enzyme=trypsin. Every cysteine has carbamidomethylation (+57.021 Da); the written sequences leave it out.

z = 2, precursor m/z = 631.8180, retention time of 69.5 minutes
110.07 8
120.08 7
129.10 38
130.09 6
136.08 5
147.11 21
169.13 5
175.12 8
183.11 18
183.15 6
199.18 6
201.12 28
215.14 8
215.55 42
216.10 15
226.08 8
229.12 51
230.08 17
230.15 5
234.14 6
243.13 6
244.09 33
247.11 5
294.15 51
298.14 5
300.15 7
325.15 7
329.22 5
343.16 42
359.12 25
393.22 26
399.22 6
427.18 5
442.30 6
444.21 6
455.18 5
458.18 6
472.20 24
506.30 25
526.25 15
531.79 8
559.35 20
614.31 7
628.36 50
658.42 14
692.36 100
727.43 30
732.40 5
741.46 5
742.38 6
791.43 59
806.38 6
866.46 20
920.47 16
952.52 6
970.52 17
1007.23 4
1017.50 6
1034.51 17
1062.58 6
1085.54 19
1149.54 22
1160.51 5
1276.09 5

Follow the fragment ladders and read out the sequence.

With m/z 631.8180 and charge 2+, the precursor has a neutral mass of 1261.621 Da.

Take water plus a proton (19.018) as the start and read the y series from the C-terminus:
y1 147.11: +128.09 = K
y2 294.15: +147.04 = M(+15.99)
y3 393.22: +99.07 = V
y4 506.30: +113.08 = L/I
y 692.36: +186.06 = a gap consistent with W, or A + D, or E + G
y 791.43: +99.07 = V
y 920.47: +129.04 = E
y 1034.51: +114.04 = N
y 1149.54: +115.03 = D
Between the last y ion and the whole peptide (MH+): 113.09 = L/I

Start at 1.007 (a proton) and follow the b series from the N-terminus:
b2 229.12: +228.11 = a gap consistent with D + L/I, or E + V, or M + P
b3 343.16: +114.04 = N
b4 472.20: +129.04 = E

That gives LDNEV{186.06}LVM(+15.99)K; these steps do not settle the rest. Read L as L or I.

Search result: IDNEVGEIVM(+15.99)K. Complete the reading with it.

186.06: GE, 186.064 by calculation
Peptide mass: 1261.622 Da (calculated).

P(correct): 99%
Marked peaks: 147.11 -> y1, 294.15 -> y2, 393.22 -> y3, 506.30 -> y4, 692.36 -> y6, 791.43 -> y7, 920.47 -> y8, 1034.51 -> y9, 1149.54 -> y10, 229.12 -> b2, 343.16 -> b3, 472.20 -> b4, 129.10 -> y1-H2O, 130.09 -> y1-NH3, 230.15 -> y2-CH4SO, 329.22 -> y3-CH4SO, 442.30 -> y4-CH4SO, 628.36 -> y6-CH4SO, 727.43 -> y7-CH4SO, 970.52 -> y9-CH4SO, 1017.50 -> y9-NH3, 1085.54 -> y10-CH4SO, 325.15 -> b3-H2O, 455.18 -> b4-NH3, 201.12 -> a2, 444.21 -> a4, 215.14 -> internal EI-CO, 216.10 -> internal NE-CO, 226.08 -> internal NE-H2O, 230.08 -> internal DN, 243.13 -> internal EI, 244.09 -> internal NE, 247.11 -> internal VM(+15.99), 300.15 -> internal GEI, 359.12 -> internal DNE, 399.22 -> internal VGEI, 458.18 -> internal DNEV